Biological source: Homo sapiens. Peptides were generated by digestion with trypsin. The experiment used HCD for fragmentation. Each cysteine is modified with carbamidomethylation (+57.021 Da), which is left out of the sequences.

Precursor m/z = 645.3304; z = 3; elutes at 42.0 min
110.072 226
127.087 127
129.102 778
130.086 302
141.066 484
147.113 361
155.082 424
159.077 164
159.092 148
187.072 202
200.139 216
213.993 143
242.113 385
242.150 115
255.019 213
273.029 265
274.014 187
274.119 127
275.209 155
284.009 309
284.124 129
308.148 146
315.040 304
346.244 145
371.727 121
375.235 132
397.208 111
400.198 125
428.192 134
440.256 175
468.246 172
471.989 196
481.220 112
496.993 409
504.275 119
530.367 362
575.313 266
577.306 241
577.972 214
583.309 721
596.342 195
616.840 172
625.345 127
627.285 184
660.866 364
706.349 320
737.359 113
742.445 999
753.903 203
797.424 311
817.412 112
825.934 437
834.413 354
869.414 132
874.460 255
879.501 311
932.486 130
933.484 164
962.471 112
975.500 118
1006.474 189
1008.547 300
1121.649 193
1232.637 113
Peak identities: y7 at 742.445 | y1-H2O at 129.102 | y16(3+) at 583.309 | y15(2+) at 825.934 | internal PG at 155.082 | internal PGS at 242.113 | y12(2+) at 660.866 | y5 at 530.367 | y1 at 147.113 | y14(2+) at 797.424 | y8 at 879.501 | y1-NH3 at 130.086 | y9 at 1008.547 | y16(2+) at 874.460 | H immonium at 110.072 | internal AK at 200.139 | y13(2+) at 753.903 | b2 at 187.072 | internal PDALAK at 596.342 | internal PGSWAQ at 627.285 | y8(2+) at 440.256 | internal PDALA at 468.246 | y11-NH3(2+) at 616.840 | a2 at 159.077 | y2 at 275.209 | W immonium at 159.092 | y3 at 346.244 | internal PGSW at 428.192 | b3 at 284.124 | y11(2+) at 625.345 | internal SW at 274.119 | internal PG-CO at 127.087 | y7(2+) at 371.727 | internal QL at 242.150 | internal PDAL at 397.208
Ranked matches:
1) ADPGSWAQLEHPDALAKK (0.99)
Modified residues: none; Formula: C86H132N24O27; Calculated mass: 1932.9694 Da; Bond coverage: 13 of 17; Protein: Integrin beta-1-binding protein 2 (ITGB1BP2, Q9UKP3); Protein positions: 295-312; Protein's organism: Homo sapiens; Observed mass: 1932.969 Da; Order taken from the database: A1-D2, Q8-L9, P12-D13, A14-L15